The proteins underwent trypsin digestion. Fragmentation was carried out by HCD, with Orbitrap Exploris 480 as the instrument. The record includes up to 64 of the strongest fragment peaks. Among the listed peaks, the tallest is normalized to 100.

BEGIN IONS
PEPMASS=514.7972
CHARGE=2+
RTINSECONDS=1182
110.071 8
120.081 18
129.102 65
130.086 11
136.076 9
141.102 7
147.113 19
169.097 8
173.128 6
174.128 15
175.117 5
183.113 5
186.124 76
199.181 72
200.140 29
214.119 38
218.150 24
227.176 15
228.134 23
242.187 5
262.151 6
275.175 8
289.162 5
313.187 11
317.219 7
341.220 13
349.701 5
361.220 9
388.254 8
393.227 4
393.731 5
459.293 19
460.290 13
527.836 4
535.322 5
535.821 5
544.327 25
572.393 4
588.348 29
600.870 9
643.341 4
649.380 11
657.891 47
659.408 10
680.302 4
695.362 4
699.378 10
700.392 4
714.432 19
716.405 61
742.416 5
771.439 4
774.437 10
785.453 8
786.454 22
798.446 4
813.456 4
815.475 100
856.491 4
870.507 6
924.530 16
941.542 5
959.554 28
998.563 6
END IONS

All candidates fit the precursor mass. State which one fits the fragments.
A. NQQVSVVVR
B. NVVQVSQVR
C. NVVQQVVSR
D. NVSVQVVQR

It is C, NVVQQVVSR. The b and y ions that match come to 1 for A, 6 for B, 9 for C and 3 for D.

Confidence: high, 99%
Fragment annotation:
  815.48 y7
  186.12 a2
  716.41 y6
  214.12 b2
  588.35 y5
  460.29 y4
  313.19 b3
  699.38 y6-NH3
  361.22 y3
  262.15 y2
  349.70 y6-H2O++
  175.12 y1
  798.45 y7-NH3
Probable second peptide in the scan: LINIKGKDSIAAVAK (3+, m/z 514.32): y1 147.11, y2 218.15, b2 227.18, y3 317.22, b3 341.22, y4 388.25, y5 459.29, y7 659.41, y8 774.44, y10 959.55